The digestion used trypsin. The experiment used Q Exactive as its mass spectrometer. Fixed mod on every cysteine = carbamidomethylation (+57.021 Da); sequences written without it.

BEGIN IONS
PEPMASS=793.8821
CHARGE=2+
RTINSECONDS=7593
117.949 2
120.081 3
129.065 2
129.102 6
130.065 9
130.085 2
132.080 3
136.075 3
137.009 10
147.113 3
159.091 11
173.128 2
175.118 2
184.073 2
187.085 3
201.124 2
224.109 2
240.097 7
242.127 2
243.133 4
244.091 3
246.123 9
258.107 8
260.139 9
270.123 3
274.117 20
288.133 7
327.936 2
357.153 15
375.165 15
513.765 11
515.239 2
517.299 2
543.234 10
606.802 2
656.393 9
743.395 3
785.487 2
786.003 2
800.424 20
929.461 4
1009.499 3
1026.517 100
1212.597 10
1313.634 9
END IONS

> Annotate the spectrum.
y1 175.118
y4 517.299
y6 743.395
y7 800.424
y8 929.461
y9 1026.517
y9^2+ 513.765
y10 1212.597
y10^2+ 606.802
y11 1313.634
b2 274.117
b3 375.165
y9-NH3 1009.499
b3-H2O 357.153
b4-H2O 543.234
a2 246.123
internal-EQ-H2O 240.097
internal-EQ 258.107
internal-WT-CO 260.139
internal-WT-H2O 270.123
internal-WT 288.133
W immonium 159.091

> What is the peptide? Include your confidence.
SWTWPEGPEQTLR
P(correct): 99%
Alternative assignments: none

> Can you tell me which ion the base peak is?
The ion y9 accounts for m/z 1026.517: the last 9 residues (PEGPEQTLR), charge 1+.

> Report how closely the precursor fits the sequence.
That is an error of -1.8 ppm, since the calculated m/z is 793.8835.

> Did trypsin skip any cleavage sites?
None were missed.

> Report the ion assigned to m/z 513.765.
m/z 513.765 corresponds to y9^2+, i.e. the last 9 residues (PEGPEQTLR), charge 2+.